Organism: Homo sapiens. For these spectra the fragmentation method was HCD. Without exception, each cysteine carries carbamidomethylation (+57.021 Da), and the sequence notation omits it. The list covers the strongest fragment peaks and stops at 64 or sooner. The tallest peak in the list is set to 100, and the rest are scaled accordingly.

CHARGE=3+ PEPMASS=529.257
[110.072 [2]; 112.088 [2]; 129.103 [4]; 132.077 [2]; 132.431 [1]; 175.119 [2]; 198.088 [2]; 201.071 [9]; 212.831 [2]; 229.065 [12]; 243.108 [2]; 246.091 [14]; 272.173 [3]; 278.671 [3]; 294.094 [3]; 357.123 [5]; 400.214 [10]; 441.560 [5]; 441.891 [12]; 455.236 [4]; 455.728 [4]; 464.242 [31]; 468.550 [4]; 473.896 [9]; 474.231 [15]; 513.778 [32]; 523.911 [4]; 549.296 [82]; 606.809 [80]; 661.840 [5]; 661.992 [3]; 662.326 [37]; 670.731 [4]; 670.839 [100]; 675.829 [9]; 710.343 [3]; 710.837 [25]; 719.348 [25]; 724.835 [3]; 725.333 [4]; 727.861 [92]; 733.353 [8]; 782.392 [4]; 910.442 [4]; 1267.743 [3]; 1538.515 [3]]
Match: MNQDAVQNERQPR, confident
Modified residues: none
Molecular formula: C62H104N24O23S
Theoretical neutral mass: 1584.7427 Da
Intensity explained: 79%
Cleavages seen: 10 of 12
Species: Homo sapiens
Observed mass: 1584.749 Da
Order not shown by the fragments: N8-E9, R10-Q11
Fragment matches:
- y11^2+, 670.839
- y12^2+, 727.861
- y9^2+, 549.296
- y10^2+, 606.809
- y11-NH3^2+, 662.326
- y8^2+, 513.778
- y7^2+, 464.242
- y12-NH3^2+, 719.348
- b2, 246.091
- b2-NH3, 229.065
- y6^2+, 400.214
- y11-H2O^2+, 661.840
- b3-NH3, 357.123
- y7-NH3^2+, 455.728
- y7-H2O^2+, 455.236
- y6-NH3, 782.392
- y2, 272.173
- y4^2+, 278.671
- y1, 175.119
- internal NQ, 243.108
- immonium R-NH3, 112.088